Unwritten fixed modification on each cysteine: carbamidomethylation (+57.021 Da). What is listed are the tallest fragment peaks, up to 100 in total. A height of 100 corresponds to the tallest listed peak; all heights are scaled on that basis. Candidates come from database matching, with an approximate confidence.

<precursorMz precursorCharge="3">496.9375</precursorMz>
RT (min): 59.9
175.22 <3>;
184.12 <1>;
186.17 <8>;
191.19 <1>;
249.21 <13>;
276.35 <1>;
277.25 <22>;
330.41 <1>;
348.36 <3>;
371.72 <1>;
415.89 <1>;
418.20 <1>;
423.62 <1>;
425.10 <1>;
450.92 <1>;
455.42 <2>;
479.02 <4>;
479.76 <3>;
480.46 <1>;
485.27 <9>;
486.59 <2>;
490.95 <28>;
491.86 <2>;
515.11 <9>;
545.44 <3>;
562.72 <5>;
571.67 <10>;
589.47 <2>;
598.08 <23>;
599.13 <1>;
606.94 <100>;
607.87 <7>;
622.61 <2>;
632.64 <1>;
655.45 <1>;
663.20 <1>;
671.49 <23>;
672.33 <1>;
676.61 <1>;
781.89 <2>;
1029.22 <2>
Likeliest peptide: FEALGW(+3.99)HVIWVK
Confidence: 0.80
Other possibilities: FEALGWHVIW(+3.99)VK (0.10)
The peaks do not settle the modification site.
Precursor neutral mass: 1487.791 Da
Peaks accounted for for the leading candidate:
m/z 545.44: y4
m/z 515.11: y8(2+)
m/z 571.67: y9(2+) +L
m/z 606.94: y10(2+) +A
m/z 671.49: y11(2+) +E
m/z 277.25: b2 +FE
m/z 348.36: b3 +A
m/z 598.08: y10-H2O(2+)
m/z 249.21: a2
m/z 490.95: precursor-H2O(3+)

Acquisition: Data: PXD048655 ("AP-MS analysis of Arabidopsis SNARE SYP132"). Origin (species): Arabidopsis thaliana. The sample: material: plasma membrane fraction, GFP-trap co-immunoprecipitate. Protein cleavage by trypsin. The spectra come from LTQ Orbitrap Elite, and fragmentation was by CID. Low-resolution MS/MS; allow 0.5 m/z on fragment masses.